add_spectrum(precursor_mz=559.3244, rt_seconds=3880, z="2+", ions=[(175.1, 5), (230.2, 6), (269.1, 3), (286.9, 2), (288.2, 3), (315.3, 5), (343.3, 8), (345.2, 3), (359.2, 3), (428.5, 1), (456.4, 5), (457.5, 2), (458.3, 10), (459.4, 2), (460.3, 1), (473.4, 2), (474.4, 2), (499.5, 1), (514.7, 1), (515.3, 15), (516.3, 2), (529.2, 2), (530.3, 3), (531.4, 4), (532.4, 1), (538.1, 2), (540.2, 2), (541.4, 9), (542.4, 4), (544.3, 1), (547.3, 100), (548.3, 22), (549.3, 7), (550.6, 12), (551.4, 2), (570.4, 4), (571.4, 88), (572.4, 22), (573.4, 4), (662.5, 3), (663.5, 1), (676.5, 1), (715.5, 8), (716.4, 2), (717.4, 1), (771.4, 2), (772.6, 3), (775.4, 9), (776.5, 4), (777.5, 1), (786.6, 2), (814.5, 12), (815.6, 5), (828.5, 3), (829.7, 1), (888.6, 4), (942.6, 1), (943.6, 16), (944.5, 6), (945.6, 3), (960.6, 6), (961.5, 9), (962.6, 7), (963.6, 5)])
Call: (+229.16)-LLDSGVER, confident
PTMs: a TMT 6/10/11-plex tag on the N-terminus
Chemical formula: C45[13C]4H85N12[15N]O16
Calculated mass: 1116.6342 Da
Precursor mass error: +0.1 ppm
Bond coverage: 6 of 7
Organism: Synechococcus elongatus
Marked peaks: 175.1 is y1, 315.3 is a1, 343.3 is b1, 456.4 is b2, 529.2 is y5-18, 530.3 is y5-17, 547.3 is y5, 548.3 is y5+i, 550.6 is p-18^2, 571.4 is b3, 572.4 is b3+i, 662.5 is y6, 663.5 is y6+i, 715.5 is b5, 716.4 is b5+i, 775.4 is y7, 776.5 is y7+i, 814.5 is b6, 815.6 is b6+i, 943.6 is b7, 944.5 is b7+i

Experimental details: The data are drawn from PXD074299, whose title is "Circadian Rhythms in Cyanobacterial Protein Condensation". Sample: Synechococcus elongatus PCC 7942 = FACHB-805. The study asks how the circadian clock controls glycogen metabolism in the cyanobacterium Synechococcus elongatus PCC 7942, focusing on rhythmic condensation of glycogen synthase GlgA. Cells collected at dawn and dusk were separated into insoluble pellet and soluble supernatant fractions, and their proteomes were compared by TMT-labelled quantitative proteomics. Sample conditions: strain: PCC 7942; time: dawn; extract: insoluble pellet fraction. Enzyme used for proteolysis: trypsin. Spectra were recorded on Orbitrap Fusion Lumos using CID fragmentation. MS2 resolution: low (0.5 m/z tolerance).